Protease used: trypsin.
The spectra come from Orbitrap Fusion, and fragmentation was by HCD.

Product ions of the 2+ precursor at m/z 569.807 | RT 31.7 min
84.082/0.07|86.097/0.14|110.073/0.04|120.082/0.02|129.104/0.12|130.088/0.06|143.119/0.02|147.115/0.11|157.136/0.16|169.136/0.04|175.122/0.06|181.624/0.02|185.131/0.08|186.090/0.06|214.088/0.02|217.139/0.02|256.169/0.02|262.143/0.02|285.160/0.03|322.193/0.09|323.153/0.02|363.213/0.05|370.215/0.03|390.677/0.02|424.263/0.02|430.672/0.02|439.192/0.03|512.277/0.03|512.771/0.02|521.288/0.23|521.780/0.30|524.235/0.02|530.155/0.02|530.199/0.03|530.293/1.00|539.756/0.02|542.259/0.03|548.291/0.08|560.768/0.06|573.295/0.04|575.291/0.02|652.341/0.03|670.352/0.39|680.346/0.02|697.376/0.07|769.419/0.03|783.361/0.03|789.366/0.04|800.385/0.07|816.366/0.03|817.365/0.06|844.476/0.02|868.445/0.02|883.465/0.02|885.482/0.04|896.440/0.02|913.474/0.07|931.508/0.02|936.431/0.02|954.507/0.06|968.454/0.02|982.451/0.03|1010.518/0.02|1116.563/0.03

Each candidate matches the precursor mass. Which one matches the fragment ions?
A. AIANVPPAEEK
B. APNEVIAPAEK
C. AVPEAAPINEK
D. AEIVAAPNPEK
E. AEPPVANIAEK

Result: A, AIANVPPAEEK.

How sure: 99%
Explained peaks: 147.115 is y1 | 573.295 is y5 | 670.352 is y6 | 769.419 is y7 | 883.465 is y8 | 954.507 is y9 | 185.131 is b2 | 256.169 is b3 | 370.215 is b4 | 129.104 is y1-H2O | 130.088 is y1-NH3 | 652.341 is y6-H2O | 157.136 is a2 | 285.160 is int ANV | 84.082 is immonium K-NH3 | 86.097 is immonium L/I